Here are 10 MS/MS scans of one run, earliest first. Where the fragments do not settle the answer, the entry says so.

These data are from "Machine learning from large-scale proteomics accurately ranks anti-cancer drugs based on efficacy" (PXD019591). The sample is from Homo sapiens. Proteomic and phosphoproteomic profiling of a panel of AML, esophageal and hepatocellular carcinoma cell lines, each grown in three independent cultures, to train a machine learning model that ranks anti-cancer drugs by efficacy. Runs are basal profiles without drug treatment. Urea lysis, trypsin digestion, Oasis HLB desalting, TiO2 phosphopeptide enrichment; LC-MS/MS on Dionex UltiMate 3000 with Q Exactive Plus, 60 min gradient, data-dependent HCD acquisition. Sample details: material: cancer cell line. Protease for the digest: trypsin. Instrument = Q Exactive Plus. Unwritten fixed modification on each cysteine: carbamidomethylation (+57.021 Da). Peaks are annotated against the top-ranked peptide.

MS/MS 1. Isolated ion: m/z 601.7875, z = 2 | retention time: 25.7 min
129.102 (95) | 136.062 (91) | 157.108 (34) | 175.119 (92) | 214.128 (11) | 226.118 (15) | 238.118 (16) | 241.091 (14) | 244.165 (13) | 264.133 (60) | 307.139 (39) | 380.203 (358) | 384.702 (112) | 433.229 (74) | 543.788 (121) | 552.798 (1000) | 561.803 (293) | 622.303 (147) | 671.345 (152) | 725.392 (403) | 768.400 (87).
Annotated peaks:
175.119,y(1) +R
725.392,y(7)
214.128,b(2) +RG
157.108,y(1)-H2O
380.203,b(4)-H3PO4
552.798,p-H3PO4(2+)
ID: RGPS[Phospho]PPASPTR (prob. 0.90)

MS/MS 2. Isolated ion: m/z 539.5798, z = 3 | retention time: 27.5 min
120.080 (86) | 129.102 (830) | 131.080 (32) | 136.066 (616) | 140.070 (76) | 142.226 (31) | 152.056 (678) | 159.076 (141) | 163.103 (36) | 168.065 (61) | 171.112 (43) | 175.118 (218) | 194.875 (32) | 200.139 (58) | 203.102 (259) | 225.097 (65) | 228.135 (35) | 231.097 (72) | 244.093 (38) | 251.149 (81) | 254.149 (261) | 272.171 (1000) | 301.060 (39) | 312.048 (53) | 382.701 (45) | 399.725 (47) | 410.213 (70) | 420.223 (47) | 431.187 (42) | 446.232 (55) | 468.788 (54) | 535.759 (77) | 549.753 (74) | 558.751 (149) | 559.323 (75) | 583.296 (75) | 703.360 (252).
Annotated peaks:
175.118,y(1) +R
272.171,y(2) +P
446.232,y(4) +SS
583.296,y(5) +H
431.187,y(7)(2+) +PT[Phospho]
159.076,b(2) +AS
254.149,b(3)-H2O
131.080,a(2)
ID: ASLLHSM[Oxidation]PT[Phospho]HSSPR (prob. 0.50) / ASLLHS[Phospho]M[Oxidation]PTHSSPR (prob. 0.30) / ASLLHSM[Oxidation]PTHSS[Phospho]PR (prob. 0.10)
Positional isomers that this scan does not fully resolve.

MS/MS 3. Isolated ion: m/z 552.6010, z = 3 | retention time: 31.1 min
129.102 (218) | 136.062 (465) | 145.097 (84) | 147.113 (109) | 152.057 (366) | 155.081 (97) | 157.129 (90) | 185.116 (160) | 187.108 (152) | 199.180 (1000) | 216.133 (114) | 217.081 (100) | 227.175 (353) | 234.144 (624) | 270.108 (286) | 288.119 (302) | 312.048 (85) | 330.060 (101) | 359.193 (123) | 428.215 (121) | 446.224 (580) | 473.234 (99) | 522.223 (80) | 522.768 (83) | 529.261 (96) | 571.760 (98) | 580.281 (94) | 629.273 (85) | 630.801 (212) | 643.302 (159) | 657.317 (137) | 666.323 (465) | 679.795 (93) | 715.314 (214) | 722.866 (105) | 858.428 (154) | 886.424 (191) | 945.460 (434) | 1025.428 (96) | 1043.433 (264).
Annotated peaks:
147.113,y(1) +K
234.144,y(2) +S
446.224,y(4) +PD
1043.433,y(9)
522.223,y(9)(2+)
571.760,y(10)(2+) +V
629.273,y(11)(2+) +D
679.795,y(12)(2+) +T
715.314,y(13)(2+) +A
227.175,b(2) +IL
129.102,y(1)-H2O
216.133,y(2)-H2O
428.215,y(4)-H2O
529.261,y(5)-H3PO4
643.302,y(6)-H3PO4
858.428,y(8)-H3PO4
945.460,y(9)-H3PO4
1025.428,y(9)-H2O
473.234,y(9)-H3PO4(2+)
522.768,y(10)-H3PO4(2+)
580.281,y(11)-H3PO4(2+)
630.801,y(12)-H3PO4(2+)
666.323,y(13)-H3PO4(2+)
722.866,y(14)-H3PO4(2+)
199.180,a(2)
187.108,int. VS
217.081,int. TD
270.108,int. ATD-H2O
288.119,int. ATD
ID: ILATDVSSKNT[Phospho]PDSK (prob. 0.98)

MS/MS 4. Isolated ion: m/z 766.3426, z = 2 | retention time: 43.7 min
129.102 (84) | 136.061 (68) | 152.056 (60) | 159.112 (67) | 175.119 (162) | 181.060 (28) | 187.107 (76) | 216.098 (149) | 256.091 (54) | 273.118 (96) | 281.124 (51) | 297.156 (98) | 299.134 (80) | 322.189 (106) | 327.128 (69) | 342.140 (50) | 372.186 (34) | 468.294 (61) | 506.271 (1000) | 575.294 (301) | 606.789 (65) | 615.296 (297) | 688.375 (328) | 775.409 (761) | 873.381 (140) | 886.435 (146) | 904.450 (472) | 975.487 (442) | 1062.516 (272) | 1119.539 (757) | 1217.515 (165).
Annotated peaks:
175.119,y(1) +R
322.189,y(2) +F
506.271,y(4) +PS
873.381,y(7) +SLS[Phospho]
1217.515,y(11)
187.107,b(2) +VS
372.186,b(4) +QG
575.294,y(5)-H3PO4
688.375,y(6)-H3PO4
775.409,y(7)-H3PO4
904.450,y(8)-H3PO4
975.487,y(9)-H3PO4
1062.516,y(10)-H3PO4
1119.539,y(11)-H3PO4
297.156,b(3)-H2O
159.112,a(2)
216.098,int. SQ
273.118,int. SQG
ID: VSQGSAESLS[Phospho]PSFR (prob. 0.99)

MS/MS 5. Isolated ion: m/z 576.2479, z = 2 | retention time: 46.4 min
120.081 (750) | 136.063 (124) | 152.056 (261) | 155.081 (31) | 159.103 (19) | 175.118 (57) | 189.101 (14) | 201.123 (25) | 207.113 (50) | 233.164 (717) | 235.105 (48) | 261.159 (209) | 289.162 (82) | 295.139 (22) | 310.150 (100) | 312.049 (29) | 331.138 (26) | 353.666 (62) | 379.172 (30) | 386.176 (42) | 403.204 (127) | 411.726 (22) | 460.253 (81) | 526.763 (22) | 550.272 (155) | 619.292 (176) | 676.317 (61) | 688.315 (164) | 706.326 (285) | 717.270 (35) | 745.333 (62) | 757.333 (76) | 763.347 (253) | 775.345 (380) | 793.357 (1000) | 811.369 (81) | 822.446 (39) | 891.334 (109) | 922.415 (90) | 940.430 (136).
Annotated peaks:
175.118,y(1) +R
289.162,y(3) +GG
403.204,y(4) +N
550.272,y(5) +F
717.270,y(6) +S[Phospho]
891.334,y(8) +SS
261.159,b(2) +LF
386.176,y(4)-NH3
619.292,y(6)-H3PO4
310.150,y(6)-H3PO4(2+)
706.326,y(7)-H3PO4
353.666,y(7)-H3PO4(2+)
793.357,y(8)-H3PO4
940.430,y(9)-H3PO4
233.164,a(2)
207.113,int. FS-CO
235.105,int. FS
120.081,immonium F
ID: LFSSS[Phospho]FNGGR (prob. 0.99)

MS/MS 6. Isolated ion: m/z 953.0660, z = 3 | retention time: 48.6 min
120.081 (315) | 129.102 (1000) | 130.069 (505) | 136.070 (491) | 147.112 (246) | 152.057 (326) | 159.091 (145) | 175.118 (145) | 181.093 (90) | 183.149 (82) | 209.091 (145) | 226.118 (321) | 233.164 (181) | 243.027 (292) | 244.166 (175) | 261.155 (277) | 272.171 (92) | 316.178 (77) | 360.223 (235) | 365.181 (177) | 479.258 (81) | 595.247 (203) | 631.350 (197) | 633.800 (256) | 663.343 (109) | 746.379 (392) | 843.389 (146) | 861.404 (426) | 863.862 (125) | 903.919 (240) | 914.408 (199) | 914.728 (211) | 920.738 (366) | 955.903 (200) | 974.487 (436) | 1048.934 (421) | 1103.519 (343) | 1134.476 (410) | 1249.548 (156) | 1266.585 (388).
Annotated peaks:
147.112,y(1) +K
261.155,y(2) +N
360.223,y(3) +V
631.350,y(5) +RD
316.178,y(5)(2+)
746.379,y(6) +D
861.404,y(7) +D
974.487,y(8) +I
1103.519,y(9) +E
1266.585,y(10) +Y
633.800,y(10)(2+)
663.343,b(6)
129.102,y(1)-H2O
365.181,y(6)-NH3(2+)
843.389,y(7)-H2O
955.903,y(16)-H3PO4(2+)
1048.934,y(17)-H3PO4(2+)
226.118,b(2)-NH3
120.081,immonium F
159.091,immonium W
ID: KNTFTAWS[Phospho]DEESDYEIDDRDVNK (prob. 0.85) / KNTFTAWSDEES[Phospho]DYEIDDRDVNK (prob. 0.10)
Positional isomers that this scan does not fully resolve.

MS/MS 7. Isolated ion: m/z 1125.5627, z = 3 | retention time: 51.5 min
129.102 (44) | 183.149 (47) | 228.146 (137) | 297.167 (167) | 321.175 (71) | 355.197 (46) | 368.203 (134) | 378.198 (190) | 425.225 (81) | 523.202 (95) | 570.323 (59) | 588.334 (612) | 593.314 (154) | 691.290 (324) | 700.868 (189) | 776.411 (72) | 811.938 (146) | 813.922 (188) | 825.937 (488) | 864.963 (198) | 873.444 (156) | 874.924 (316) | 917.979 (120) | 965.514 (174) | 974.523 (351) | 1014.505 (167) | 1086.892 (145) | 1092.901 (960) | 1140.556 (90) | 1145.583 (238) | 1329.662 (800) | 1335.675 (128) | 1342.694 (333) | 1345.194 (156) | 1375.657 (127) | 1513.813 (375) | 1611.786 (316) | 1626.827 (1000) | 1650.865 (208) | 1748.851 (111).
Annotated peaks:
321.175,y(3) +SSK
378.198,y(4) +G
588.334,y(6) +PL
776.411,y(8) +ST
1145.583,y(12)
1329.662,y(14) +PS
1626.827,y(17) +PSL
813.922,y(17)(2+)
1342.694,y(28)(2+)
228.146,b(2) +RA
523.202,b(5) +S[Phospho]AG
691.290,b(7) +PA
1140.556,b(12)
1611.786,b(17)
1748.851,b(18) +H
874.924,b(18)(2+)
129.102,y(1)-H2O
570.323,y(6)-H2O
297.167,b(3)-H3PO4
368.203,b(4)-H3PO4
425.225,b(5)-H3PO4
593.314,b(7)-H3PO4
700.868,b(16)-H3PO4(2+)
1513.813,b(17)-H3PO4
1650.865,b(18)-H3PO4
825.937,b(18)-H3PO4(2+)
917.979,b(20)-H3PO4(2+)
974.523,b(21)-H3PO4(2+)
1014.505,b(21)-H2O(2+)
1345.194,b(29)-H3PO4(2+)
1092.901,p-H3PO4(3+)
355.197,int. PLGS
ID: RAS[Phospho]AGPAPGPVVTAEGLHPSLPSPTGNSTPLGSSK (prob. 0.90)

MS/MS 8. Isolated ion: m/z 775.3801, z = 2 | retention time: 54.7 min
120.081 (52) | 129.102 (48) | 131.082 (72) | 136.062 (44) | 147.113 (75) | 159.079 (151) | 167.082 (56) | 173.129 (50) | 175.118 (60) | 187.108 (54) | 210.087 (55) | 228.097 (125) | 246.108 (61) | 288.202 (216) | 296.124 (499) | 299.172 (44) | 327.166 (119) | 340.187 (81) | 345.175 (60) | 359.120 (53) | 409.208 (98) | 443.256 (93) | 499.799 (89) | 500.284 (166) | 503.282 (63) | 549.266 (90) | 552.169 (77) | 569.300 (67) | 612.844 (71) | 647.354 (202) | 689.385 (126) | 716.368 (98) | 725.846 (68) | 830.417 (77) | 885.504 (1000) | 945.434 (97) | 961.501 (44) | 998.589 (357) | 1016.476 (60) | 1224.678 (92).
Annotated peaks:
147.113,y(1) +K
503.282,y(4) +ENI
689.385,y(6) +SV
885.504,y(8) +PV
443.256,y(8)(2+)
998.589,y(9) +L
499.799,y(9)(2+)
1224.678,y(11) +PE
612.844,y(11)(2+)
159.079,b(2) +AS
552.169,b(5) +S[Phospho]PE
129.102,y(1)-H2O
647.354,y(12)-H3PO4(2+)
228.097,b(3)-H3PO4
131.082,a(2)
187.108,int. VS
340.187,int. PEL
ID: ASS[Phospho]PELPVSVENIK (prob. 0.99)

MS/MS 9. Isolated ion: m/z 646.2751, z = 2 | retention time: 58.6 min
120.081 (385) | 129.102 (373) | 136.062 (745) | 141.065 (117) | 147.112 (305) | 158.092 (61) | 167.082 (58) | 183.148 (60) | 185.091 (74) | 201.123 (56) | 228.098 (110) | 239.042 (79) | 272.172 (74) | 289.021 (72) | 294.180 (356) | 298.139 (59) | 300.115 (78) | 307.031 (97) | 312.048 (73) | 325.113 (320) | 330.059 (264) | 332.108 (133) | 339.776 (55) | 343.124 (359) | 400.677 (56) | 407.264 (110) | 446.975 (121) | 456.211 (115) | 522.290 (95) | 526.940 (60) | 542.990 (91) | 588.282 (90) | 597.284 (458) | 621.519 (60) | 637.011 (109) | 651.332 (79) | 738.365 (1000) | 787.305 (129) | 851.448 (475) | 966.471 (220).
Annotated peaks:
147.112,y(1) +K
294.180,y(2) +F
407.264,y(3) +L
522.290,y(4) +D
651.332,y(5) +E
738.365,y(6) +S
851.448,y(7) +L
966.471,y(8) +D
239.042,b(2) +S[Phospho]A
129.102,y(1)-H2O
141.065,b(2)-H3PO4
228.098,b(3)-H3PO4
343.124,b(4)-H3PO4
456.211,b(5)-H3PO4
787.305,b(8)-H3PO4
597.284,p-H3PO4(2+)
201.123,int. LS
332.108,int. SED
120.081,immonium F
ID: S[Phospho]ASDLSEDLFK (prob. 0.95)

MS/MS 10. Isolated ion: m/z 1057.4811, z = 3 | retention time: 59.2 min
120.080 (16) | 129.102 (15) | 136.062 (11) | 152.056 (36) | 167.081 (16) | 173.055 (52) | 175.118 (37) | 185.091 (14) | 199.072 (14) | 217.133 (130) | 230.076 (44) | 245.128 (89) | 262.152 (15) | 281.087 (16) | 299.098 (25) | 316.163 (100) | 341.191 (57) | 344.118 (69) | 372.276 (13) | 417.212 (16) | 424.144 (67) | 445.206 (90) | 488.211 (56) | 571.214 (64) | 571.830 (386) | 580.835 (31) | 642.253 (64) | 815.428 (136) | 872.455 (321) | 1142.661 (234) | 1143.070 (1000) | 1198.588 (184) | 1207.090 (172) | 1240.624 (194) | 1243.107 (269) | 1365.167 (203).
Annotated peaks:
175.118,y(1) +R
1240.624,y(10)
173.055,b(2) +DG
230.076,b(3) +G
344.118,b(4) +N
341.191,y(3)-H3PO4
571.830,y(10)-H3PO4(2+)
815.428,y(14)-H3PO4(2+)
872.455,y(15)-H3PO4(2+)
1143.070,y(20)-H3PO4(2+)
1243.107,y(22)-H3PO4(2+)
1365.167,y(24)-H3PO4(2+)
424.144,b(5)-NH3
571.214,b(6)-NH3
642.253,b(7)-NH3
167.081,int. PS-H2O
185.091,int. PS
217.133,int. PF-CO
245.128,int. PF
316.163,int. PFA
445.206,int. PFAE
488.211,int. PFQD
120.080,immonium F
ID: DGGNPFAEPSELDNPFQDPAVIQHRPS[Phospho]R (prob. 0.90)